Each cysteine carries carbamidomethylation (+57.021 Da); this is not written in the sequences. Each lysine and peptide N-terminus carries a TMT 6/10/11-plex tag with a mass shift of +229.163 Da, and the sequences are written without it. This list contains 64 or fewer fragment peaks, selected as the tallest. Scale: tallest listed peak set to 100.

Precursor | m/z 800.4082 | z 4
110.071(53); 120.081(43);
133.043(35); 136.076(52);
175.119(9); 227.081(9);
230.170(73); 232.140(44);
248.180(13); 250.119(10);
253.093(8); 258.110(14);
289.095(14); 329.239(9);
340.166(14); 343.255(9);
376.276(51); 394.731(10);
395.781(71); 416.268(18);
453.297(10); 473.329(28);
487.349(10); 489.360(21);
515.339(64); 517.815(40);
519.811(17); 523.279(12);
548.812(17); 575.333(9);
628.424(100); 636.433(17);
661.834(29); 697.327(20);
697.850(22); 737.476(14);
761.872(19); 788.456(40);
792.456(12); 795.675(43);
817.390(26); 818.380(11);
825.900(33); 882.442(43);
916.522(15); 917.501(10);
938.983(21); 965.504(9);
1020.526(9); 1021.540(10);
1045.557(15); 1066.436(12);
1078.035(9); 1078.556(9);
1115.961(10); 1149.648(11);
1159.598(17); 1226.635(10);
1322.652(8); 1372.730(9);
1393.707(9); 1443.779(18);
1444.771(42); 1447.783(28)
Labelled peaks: y1 (175.12) | y2 (232.14) | y6 (965.50) | y10 (1393.71) | y11²⁺ (761.87) | y12²⁺ (825.90) | y13²⁺ (882.44) | y14²⁺ (938.98) | y15²⁺ (1020.53) | b1 (329.24) | b2 (416.27) | b3 (515.34) | b4 (628.42) | b5 (788.46) | b6 (916.52) | b7 (1045.56) | b8 (1159.60) | b9 (1322.65) | y12-NH3²⁺ (817.39) | a3 (487.35) | imm C(cam) (133.04) | imm Y (136.08) | whole tag (230.17)
Suggested sequence: VSVLCQENYLIQEGEEITCKDGR (prob. 99%)
Modifications: only the fixed ones
Molecular formula: C130[13C]8H226N34[15N]2O46S2
Monoisotopic mass: 3197.6102 Da
Share of listed intensity explained: 45%
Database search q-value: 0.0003
Protein match: Complement factor H (CFH, P08603)
Position in protein: 835-857

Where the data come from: Sample from Homo sapiens. Experimental condition: material: vitreous humor. Protease: trypsin. Acquisition details: instrument Orbitrap Exploris 480, fragmentation HCD.